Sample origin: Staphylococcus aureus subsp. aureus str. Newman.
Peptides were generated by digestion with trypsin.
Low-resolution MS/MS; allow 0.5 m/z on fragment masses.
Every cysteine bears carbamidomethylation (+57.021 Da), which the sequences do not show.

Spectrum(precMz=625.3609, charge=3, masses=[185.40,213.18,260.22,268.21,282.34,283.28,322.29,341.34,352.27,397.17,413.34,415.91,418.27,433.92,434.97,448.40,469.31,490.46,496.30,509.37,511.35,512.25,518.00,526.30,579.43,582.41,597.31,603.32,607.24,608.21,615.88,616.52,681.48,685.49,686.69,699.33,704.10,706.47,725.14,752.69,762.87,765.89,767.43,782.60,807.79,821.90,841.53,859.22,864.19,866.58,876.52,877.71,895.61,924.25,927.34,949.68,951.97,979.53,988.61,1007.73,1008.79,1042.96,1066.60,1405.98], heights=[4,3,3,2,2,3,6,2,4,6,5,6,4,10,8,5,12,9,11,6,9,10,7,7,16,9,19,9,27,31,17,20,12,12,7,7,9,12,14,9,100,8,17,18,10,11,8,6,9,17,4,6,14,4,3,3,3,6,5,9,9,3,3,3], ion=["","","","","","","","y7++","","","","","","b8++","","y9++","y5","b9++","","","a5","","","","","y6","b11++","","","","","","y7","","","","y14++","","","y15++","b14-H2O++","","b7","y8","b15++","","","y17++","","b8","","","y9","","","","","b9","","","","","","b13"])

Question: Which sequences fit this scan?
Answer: [Delta:H(2)C(2)]-MGRPAVEVILTVLHAGGK
Match confidence: fairly high, 85%
Lower-ranked matches: none